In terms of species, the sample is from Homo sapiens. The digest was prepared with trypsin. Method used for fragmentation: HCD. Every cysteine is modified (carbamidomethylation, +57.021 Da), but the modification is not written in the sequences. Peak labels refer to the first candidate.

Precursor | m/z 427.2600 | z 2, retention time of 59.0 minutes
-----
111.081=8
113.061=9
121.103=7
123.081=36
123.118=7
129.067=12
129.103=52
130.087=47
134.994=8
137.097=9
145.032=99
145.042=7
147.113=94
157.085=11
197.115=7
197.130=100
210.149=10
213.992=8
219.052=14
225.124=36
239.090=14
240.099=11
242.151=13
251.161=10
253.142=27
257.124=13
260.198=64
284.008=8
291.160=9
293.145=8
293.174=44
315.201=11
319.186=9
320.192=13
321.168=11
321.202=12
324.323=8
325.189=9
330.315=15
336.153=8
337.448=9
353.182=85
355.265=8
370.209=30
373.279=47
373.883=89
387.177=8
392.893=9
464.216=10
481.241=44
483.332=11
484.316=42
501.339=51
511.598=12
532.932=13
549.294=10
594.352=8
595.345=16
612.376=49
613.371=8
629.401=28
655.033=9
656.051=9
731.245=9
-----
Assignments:
147.113,y1 +K
260.198,y2 +L
373.279,y3 +L
501.339,y4 +Q
629.401,y5 +Q
315.201,y5 2+
225.124,b2 +(pyro)-QL
353.182,b3 +Q
481.241,b4 +Q
129.103,y1-H2O
130.087,y1-NH3
483.332,y4-H2O
484.316,y4-NH3
612.376,y5-NH3
336.153,b3-NH3
464.216,b4-NH3
197.130,a2
325.189,a3
242.151,internal-LQ
257.124,internal-QQ
370.209,internal-LQQ
Putative IDs:
  (pyro)-QLQQLLK (very likely, 95%)
Molecular formula: C39H68N10O11
Theoretical neutral mass: 852.5069 Da
Precursor mass error: -1.7 ppm
Backbone bonds with an ion: 5 of 6
Precursor neutral mass: 852.505 Da
Order not shown by the fragments: Q1-L2